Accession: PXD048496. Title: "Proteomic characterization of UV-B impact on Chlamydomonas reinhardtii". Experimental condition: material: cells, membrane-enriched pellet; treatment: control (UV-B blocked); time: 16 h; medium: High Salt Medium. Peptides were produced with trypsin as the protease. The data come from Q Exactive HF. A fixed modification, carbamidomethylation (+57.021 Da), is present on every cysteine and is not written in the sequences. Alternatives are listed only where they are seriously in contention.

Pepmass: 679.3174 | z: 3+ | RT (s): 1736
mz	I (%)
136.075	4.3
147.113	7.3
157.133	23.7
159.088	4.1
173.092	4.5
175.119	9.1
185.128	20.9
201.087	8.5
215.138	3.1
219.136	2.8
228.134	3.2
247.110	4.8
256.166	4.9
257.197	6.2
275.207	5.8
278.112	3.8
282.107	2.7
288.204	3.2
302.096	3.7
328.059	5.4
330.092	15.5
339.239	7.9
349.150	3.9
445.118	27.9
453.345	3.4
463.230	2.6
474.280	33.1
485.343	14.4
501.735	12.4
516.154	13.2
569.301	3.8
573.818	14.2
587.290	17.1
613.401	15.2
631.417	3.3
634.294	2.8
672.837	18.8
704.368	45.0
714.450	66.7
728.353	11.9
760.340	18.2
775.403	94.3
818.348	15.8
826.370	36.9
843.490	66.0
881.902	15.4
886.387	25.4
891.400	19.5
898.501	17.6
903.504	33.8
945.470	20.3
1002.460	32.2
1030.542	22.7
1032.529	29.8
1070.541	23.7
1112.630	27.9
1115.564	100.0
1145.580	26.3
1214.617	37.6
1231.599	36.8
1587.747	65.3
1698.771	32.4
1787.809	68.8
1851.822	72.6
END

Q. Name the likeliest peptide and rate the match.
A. {"ALAENENDM[Oxidation]EKATEWLR": "secure"}

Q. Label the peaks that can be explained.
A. 157.133 = a2 | 175.119 = y1 | 185.128 = b2 | 256.166 = b3 | 288.204 = y2 | 474.280 = y3 | 704.368 = y5 | 760.340 = y12-H2O++ | 775.403 = y6 | 826.370 = y13++ | 881.902 = y14-H2O++ | 903.504 = y7 | 1032.529 = y8 | 1787.809 = y15-CH4SO | 1851.822 = y15

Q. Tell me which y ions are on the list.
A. y1, y2, y3, y5, y6, y7, y8, y13 and y15.

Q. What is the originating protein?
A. Polyprotein of EF-Ts, chloroplastic (PETs, A8J637), residues 820 to 836 (other genes whose proteins hold it: 1).